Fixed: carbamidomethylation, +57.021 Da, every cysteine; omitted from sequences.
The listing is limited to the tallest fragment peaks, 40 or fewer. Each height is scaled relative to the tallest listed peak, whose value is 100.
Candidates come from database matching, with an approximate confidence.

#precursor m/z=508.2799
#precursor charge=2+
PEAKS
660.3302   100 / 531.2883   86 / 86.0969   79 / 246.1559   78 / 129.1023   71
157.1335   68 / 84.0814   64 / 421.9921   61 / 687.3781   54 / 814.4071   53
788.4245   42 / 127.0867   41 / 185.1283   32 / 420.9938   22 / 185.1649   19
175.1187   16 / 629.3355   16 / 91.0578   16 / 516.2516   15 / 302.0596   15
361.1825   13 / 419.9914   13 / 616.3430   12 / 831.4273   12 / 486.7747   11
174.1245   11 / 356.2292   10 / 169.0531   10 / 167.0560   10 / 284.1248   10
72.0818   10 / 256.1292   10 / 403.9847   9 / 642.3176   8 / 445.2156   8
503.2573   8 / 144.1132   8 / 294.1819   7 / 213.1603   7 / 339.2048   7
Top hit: ALK[Carbamyl]EGIDAR
Confidence: 0.90
Modifications: carbamylation on K3
Theoretical neutral mass: 1014.5458 Da
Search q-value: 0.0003
Observed mass: 1014.545 Da
Residues the ladder does not order: A1-L2, G5-I6
Labelled peaks:
m/z 660.3302: y6
m/z 531.2883: y5
m/z 86.0969: Imm-L/I
m/z 246.1559: y2
m/z 157.1335: a2
m/z 814.4071: y7-NH3
m/z 185.1283: b2
m/z 175.1187: y1
m/z 361.1825: y3
m/z 831.4273: y7
m/z 356.2292: b3
m/z 642.3176: y6-H2O
m/z 339.2048: b3-NH3

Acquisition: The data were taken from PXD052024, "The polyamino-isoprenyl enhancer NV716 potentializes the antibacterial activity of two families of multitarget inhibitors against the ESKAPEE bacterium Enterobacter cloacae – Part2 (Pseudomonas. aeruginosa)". Material from Pseudomonas aeruginosa BWHPSA046 was analysed. Conditions of this sample: strain: PAO1; material: total cell lysate; extract: streptavidin enrichment of desthiobiotin-clicked proteins. The digesting enzyme was trypsin. Acquisition instrument: Q Exactive Plus. Fragments with a clear isotope pattern were recalculated as singly charged ions.